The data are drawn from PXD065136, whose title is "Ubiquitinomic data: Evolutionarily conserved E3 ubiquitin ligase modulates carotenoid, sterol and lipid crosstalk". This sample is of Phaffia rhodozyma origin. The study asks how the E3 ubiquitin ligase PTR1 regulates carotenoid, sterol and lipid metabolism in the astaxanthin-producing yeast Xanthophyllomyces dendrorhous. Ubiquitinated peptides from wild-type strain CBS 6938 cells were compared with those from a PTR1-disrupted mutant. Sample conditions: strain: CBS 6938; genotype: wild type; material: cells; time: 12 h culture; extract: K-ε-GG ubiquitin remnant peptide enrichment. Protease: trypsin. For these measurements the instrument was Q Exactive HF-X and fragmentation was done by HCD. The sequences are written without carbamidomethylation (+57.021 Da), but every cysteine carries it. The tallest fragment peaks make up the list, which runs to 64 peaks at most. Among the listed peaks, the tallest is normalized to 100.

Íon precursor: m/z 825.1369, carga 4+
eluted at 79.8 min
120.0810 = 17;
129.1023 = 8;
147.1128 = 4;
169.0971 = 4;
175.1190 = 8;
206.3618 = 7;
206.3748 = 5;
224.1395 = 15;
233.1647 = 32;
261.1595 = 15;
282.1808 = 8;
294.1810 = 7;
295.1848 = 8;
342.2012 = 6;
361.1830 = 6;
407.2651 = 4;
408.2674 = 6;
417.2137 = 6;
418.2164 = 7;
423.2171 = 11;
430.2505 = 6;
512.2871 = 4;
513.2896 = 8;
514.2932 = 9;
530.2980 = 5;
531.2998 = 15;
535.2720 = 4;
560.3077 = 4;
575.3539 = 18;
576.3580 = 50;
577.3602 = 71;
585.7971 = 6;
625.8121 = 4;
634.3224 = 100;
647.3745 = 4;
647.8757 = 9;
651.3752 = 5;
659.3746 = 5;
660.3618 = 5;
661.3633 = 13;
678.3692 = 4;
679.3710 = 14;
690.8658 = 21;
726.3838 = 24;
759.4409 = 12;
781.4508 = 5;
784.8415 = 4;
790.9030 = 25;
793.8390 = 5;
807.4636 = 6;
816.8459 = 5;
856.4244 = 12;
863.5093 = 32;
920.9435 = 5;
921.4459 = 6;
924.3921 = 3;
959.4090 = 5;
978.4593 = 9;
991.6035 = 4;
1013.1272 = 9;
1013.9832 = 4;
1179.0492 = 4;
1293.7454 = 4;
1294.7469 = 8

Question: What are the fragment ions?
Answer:
175.1190 y1 +R
361.1830 y3 +GE
535.2720 y10++
585.7971 y11++ +T
634.3224 y12++ +P
423.2171 y12+++
690.8658 y13++ +L
726.3838 y14++ +A
790.9030 y15++ +E
856.4244 y16++ +M
920.9435 y17++ +E
978.4593 y18++ +D
1013.9832 y19++ +A
1179.0492 y22++ +GSW
1013.1272 y27+++
261.1595 b2 +FL
793.8390 b13++
959.4090 b16++ +MEA
625.8121 y12-NH3++
784.8415 b13-H2O++
233.1647 a2
169.0971 internal AP
282.1808 internal ALP
120.0810 imm F
921.4459 y17++ isotope

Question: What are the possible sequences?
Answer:
1) FLADDK(gg)HGSWADEMEALPTAPASRPEGER (confident, 99%)

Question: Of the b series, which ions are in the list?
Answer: b2, b13 and b16.

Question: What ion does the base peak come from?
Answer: Ion y12++ is the peak at m/z 634.3224: the last 12 residues (PTAPASRPEGER), charge 2+.

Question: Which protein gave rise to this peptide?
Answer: FOG: RRM domain (A0A0F7STR0), residues 16 to 44.

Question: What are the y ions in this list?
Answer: y1, y3, y10, y11, y12, y13, y14, y15, y16, y17, y18, y19, y22 and y27.